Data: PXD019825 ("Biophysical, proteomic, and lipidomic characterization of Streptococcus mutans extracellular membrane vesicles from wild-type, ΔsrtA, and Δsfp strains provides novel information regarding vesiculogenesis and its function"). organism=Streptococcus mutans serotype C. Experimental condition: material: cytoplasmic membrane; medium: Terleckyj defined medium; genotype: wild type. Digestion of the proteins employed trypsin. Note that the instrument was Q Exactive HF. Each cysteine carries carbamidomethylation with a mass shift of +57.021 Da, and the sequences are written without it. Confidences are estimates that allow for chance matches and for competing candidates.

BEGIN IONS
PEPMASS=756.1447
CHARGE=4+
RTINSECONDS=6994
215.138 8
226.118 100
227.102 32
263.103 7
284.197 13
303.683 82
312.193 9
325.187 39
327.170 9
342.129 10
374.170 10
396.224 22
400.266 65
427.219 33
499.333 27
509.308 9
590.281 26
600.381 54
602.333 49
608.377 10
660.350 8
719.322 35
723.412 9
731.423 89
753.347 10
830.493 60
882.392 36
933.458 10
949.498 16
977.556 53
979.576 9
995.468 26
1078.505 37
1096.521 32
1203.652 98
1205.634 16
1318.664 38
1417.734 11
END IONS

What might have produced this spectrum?
YPLTDYELTPQVAIVDPEFVMTVPKR
Est. probability: 99%

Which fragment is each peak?
400.266 [y3], 499.333 [y4], 600.381 [y5], 731.423 [y6], 830.493 [y7], 977.556 [y8], 1203.652 [y10], 602.333 [y10++], 1318.664 [y11], 1417.734 [y12], 590.281 [b5], 753.347 [b6], 882.392 [b7], 995.468 [b8], 1096.521 [b9], 1078.505 [b9-H2O], 215.138 [internal LT], 226.118 [internal PQ], 227.102 [internal PE], 284.197 [internal VAI], 312.193 [internal PLT], 325.187 [internal PQV], 342.129 [internal DPE], 374.170 [internal PEF], 396.224 [internal PQVA], 427.219 [internal PLTD], 509.308 [internal PQVAI], 608.377 [internal PQVAIV], 719.322 [internal PLTDYE]

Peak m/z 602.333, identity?
m/z 602.333 is identified as y10++, representing the last 10 residues (PEFVMTVPKR), charge 2+.